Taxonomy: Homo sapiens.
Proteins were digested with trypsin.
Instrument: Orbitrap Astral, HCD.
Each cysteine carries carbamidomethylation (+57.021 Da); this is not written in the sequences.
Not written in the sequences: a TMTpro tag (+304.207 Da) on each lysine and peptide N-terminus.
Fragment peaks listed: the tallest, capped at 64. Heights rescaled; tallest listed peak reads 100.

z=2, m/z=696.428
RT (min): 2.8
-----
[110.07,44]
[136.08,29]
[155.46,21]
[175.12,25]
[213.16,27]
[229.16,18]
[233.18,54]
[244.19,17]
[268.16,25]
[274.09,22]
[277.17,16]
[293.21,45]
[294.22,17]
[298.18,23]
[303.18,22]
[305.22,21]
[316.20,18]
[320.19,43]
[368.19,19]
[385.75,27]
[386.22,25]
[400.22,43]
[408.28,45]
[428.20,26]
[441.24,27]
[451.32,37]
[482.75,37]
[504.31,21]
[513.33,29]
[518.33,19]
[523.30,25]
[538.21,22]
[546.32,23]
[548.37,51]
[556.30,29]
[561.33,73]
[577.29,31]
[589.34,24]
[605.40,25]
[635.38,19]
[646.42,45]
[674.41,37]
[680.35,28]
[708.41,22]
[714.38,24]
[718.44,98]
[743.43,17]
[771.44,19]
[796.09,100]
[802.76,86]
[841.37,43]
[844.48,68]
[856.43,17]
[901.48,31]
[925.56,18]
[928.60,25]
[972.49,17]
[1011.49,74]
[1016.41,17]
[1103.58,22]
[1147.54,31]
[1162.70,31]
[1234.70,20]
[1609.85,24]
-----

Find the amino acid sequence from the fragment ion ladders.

In neutral form, the 2+ precursor at m/z 696.428 has a mass of 1390.841 Da.

y fragments, read from the C-terminus, starting with one water and one proton (19.018):
y1 451.32: +432.30 = K(+304.21)
y2 548.37: +97.05 = P
y3 605.40: +57.03 = G
y4 718.44: +113.04 = P(+15.99)
From the end of the y ladder to the whole peptide (MH+): 673.41 = a gap of unknown composition

Series: b; read from: N-terminus; start: a proton (1.007):
b ion 504.31: +503.30 = a gap that fits A + Q, after taking off the terminal +304.21 (order open)
b ion 561.33: +57.02 = G
b ion 674.41: +113.08 = L/I
b ion 844.48: +170.07 = a gap of unknown composition
(MH+ - H2O) less the final b ion: 529.36 = a gap that fits K(+304.21) + P (order open)

Partial sequence: <503.30>GLP[+15.9949]GPK. L is written for L/I.

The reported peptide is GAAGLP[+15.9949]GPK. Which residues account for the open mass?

Gap 503.30 -> [+304.2071]-GAA (503.303)
Calculated mass 1390.843 Da; observed 1390.841 Da.

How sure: 90%
Peak labels:
- y1, 451.32
- y2, 548.37
- y3, 605.40
- y4, 718.44
- b3, 504.31
- b4, 561.33
- b5, 674.41
- b7, 844.48
- a5, 646.42